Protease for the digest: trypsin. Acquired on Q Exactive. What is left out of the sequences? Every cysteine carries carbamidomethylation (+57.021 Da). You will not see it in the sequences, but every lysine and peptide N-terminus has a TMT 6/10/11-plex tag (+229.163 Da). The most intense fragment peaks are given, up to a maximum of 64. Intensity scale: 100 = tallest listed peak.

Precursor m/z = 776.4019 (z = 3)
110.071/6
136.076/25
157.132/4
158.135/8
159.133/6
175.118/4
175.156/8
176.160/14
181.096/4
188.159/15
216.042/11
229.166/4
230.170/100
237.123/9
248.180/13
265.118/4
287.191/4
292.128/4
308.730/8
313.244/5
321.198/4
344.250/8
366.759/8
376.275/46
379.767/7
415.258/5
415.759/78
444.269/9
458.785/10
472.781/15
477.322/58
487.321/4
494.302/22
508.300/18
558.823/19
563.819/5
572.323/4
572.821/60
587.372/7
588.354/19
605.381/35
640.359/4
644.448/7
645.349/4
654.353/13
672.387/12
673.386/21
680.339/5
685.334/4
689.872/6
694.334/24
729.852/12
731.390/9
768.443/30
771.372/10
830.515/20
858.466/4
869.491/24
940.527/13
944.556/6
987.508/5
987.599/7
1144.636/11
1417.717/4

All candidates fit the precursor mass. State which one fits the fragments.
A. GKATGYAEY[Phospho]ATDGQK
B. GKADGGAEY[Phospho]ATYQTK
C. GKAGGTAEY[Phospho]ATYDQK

(B)
Looking at matched b and y ions, we get 3 for A, 18 for B and 3 for C.

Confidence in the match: near certain
Peak annotations: 136.076 (imm(Y)) | 216.042 (imm(Y(ph))) | 230.170 (intact tag) | 237.123 (int(TY-28)) | 265.118 (int(TY)) | 287.191 (b(1)) | 292.128 (int(YQ)) | 376.275 (y(1)) | 415.759 (b(4)^2+) | 444.269 (b(5)^2+) | 472.781 (b(6)^2+) | 477.322 (y(2)) | 508.300 (b(7)^2+) | 563.819 (b(8)-18^2+) | 572.821 (b(8)^2+) | 587.372 (y(3)-18) | 588.354 (y(3)-17) | 605.381 (y(3)) | 644.448 (b(2)) | 685.334 (b(9)-18^2+) | 694.334 (b(9)^2+) | 729.852 (b(10)^2+) | 768.443 (y(4)) | 771.372 (b(11)-18^2+) | 830.515 (b(4)) | 869.491 (y(5)) | 940.527 (y(6)) | 944.556 (b(6)) | 1144.636 (b(8))